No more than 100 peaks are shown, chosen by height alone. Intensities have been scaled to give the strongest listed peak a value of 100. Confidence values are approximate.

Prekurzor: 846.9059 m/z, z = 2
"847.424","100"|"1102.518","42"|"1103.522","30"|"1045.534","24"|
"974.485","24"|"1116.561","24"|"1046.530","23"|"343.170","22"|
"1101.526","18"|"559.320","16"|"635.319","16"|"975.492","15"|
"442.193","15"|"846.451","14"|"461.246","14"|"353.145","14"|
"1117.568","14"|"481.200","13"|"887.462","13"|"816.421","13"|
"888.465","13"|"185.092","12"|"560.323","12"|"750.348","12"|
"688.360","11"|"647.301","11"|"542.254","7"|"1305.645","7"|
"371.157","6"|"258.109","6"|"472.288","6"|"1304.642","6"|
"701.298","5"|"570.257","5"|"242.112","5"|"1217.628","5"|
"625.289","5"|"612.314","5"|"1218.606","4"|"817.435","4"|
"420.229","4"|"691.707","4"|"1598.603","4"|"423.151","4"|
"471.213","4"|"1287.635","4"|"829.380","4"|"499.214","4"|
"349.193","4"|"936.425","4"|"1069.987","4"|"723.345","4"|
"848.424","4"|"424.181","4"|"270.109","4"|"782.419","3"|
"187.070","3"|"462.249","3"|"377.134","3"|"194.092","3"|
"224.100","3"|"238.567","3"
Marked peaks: 472.288 -> y4 | 559.320 -> y5 +S | 688.360 -> y6 +E | 816.421 -> y7 +Q | 887.462 -> y8 +A | 974.485 -> y9 +S | 1045.534 -> y10 +A | 1116.561 -> y11 +A | 1217.628 -> y12 +T | 1304.642 -> y13 +S | 187.070 -> b2 +EG | 1287.635 -> y13-NH3 | 270.109 -> b3-H2O | 371.157 -> b4-H2O | 701.298 -> b8-H2O | 442.193 -> int. QESP | 560.323 -> y5 iso1 | 888.465 -> y8 iso1 | 975.492 -> y9 iso1 | 1046.530 -> y10 iso1 | 1117.568 -> y11 iso1 | 1305.645 -> y13 iso1
Potential peptides:
  EGTTSTAASAQESPLSR	0.99
Monoisotopic mass: 1691.7962 Da | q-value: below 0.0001 | Taxon: Leishmania mexicana | Measured neutral mass: 1691.797 Da

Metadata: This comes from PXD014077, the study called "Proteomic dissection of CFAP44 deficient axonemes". The biological material was derived from Leishmania mexicana MHOM/GT/2001/U1103. The sample: strain: MHOM/GT/2001/U1103 Cas9 T7; material: flagellar skeletons (axonemes) of promastigotes; genotype: parental (Cas9 T7); extract: detergent- and salt-insoluble flagellar skeleton fraction. The protease used was trypsin. Mass spectrometer: Q Exactive. Fragmentation method: HCD.